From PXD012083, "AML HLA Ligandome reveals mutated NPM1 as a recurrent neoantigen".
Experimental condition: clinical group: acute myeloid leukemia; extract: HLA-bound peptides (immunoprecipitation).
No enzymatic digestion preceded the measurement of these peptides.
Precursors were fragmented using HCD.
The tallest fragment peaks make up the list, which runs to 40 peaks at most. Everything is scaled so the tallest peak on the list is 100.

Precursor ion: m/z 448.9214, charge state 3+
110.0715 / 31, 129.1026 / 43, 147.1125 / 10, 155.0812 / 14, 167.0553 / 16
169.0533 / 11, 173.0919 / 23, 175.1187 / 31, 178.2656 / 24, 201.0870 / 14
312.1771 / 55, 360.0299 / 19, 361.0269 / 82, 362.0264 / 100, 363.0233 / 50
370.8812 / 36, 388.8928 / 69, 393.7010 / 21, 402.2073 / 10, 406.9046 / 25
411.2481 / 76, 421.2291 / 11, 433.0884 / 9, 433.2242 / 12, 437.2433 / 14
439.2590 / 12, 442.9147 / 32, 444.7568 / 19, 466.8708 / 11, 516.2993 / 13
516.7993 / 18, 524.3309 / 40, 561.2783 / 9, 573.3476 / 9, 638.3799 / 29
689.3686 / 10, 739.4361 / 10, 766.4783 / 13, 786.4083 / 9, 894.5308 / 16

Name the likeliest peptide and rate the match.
{"EALHQKNIVHR": "99%"}

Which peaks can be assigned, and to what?
110.0715 imm H | 173.0919 a2 | 175.1187 y1 | 201.0870 b2 | 312.1771 y2 | 402.2073 b7-H2O^2 | 411.2481 y3 | 433.2242 b4-H2O | 439.2590 y7-NH3^2 | 442.9147 prec-H2O^3 | 516.2993 y8^2 | 524.3309 y4 | 561.2783 b5-H2O | 638.3799 y5 | 689.3686 b6-H2O | 766.4783 y6 | 894.5308 y7

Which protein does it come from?
Serine/threonine-protein kinase 40 (STK40, Q8N2I9), residues 186 to 196.